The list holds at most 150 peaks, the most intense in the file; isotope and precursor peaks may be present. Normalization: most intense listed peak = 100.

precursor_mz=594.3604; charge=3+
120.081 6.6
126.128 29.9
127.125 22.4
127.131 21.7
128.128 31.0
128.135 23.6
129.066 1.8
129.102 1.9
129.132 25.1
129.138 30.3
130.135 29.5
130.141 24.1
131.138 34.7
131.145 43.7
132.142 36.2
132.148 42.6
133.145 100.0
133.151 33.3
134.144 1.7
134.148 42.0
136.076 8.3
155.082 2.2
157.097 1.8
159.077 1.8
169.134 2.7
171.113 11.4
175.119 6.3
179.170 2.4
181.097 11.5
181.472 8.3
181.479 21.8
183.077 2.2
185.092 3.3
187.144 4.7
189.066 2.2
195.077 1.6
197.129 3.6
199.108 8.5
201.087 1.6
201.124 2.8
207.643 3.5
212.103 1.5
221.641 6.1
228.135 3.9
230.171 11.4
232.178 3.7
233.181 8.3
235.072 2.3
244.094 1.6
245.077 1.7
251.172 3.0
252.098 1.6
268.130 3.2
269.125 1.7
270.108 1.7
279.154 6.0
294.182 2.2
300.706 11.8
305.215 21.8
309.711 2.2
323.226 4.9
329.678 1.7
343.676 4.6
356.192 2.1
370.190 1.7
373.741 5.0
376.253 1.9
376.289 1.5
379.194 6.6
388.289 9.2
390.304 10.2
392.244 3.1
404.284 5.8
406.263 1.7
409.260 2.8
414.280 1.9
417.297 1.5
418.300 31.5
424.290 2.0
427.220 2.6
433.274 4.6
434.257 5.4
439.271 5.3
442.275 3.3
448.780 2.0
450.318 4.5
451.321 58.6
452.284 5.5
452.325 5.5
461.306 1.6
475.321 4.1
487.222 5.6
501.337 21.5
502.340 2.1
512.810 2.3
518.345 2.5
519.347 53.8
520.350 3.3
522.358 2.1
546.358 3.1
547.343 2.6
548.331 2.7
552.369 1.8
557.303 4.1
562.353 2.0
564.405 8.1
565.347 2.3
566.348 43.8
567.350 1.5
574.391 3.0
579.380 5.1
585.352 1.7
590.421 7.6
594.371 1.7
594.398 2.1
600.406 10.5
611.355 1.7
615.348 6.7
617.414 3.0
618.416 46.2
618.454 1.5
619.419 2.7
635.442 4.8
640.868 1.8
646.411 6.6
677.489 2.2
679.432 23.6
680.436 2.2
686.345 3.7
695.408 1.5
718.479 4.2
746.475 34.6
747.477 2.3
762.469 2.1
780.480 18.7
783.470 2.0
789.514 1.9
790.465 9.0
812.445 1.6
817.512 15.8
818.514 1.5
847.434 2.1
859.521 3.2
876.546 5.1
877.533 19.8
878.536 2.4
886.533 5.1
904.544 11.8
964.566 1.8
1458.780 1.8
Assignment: (+304.21)-ITVQASPTLDK(+304.21)
Confidence in the match: 0.99
Mods: a TMTpro tag on the N-terminus and a TMTpro tag on K11
Formula: C67[13C]14H139N15[15N]4O24
Error: +0.1 ppm
Share of listed intensity explained: 76%
Cleavages seen: 10 of 10
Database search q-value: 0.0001
Observed mass: 1780.059 Da
Order not fixed by the main ion series: none
Peak assignments: 451.32 [y1]; 566.35 [y2]; 679.43 [y3]; 780.48 [y4]; 877.53 [y5]; 439.27 [y5^2+]; 964.57 [y6]; 418.30 [b1]; 519.35 [b2]; 618.42 [b3]; 746.48 [b4]; 817.51 [b5]; 904.54 [b6]; 762.47 [y4-H2O]; 859.52 [y5-H2O]; 501.34 [b2-H2O]; 600.41 [b3-H2O]; 886.53 [b6-H2O]; 390.30 [a1]; 590.42 [a3]; 718.48 [a4]; 789.51 [a5]; 876.55 [a6]; 157.10 [internal SP-CO]; 159.08 [internal AS]; 171.11 [internal PT-CO]; 181.10 [internal PT-H2O]; 185.09 [internal SP]; 199.11 [internal PT]; 201.12 [internal TV]; 228.14 [internal VQ]; 427.22 [internal PTLD]; 305.22 [intact tag]; 126.13 [tag reporter]; 127.13 [tag reporter]; 127.13 [tag reporter]; 128.13 [tag reporter]; 128.14 [tag reporter]; 129.13 [tag reporter]; 129.14 [tag reporter]; 130.14 [tag reporter]; 130.14 [tag reporter]; 131.14 [tag reporter]; 131.15 [tag reporter]; 132.14 [tag reporter]; 132.15 [tag reporter]; 133.15 [tag reporter]; 133.15 [tag reporter]; 134.14 [tag reporter]; 134.15 [tag reporter]; 452.33 [y1 M+1]; 502.34 [b2-H2O M+1]; 520.35 [b2 M+1]; 567.35 [y2 M+1]; 619.42 [b3 M+1]; 680.44 [y3 M+1]; 747.48 [b4 M+1]; 818.51 [b5 M+1]; 878.54 [y5 M+1]

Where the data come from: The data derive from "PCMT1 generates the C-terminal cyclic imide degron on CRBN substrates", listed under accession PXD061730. Species in the dataset: Homo sapiens and Mus musculus. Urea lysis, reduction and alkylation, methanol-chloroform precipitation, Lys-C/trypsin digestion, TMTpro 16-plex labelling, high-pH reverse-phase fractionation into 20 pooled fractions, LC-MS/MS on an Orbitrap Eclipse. Conditions of this sample: run type: fraction series; material: hippocampus; tmt channels: wild type and Crbn knockout mice (4 each); fraction: 14. Digestion protease: trypsin. The instrument was Orbitrap Eclipse, and the fragmentation method was HCD.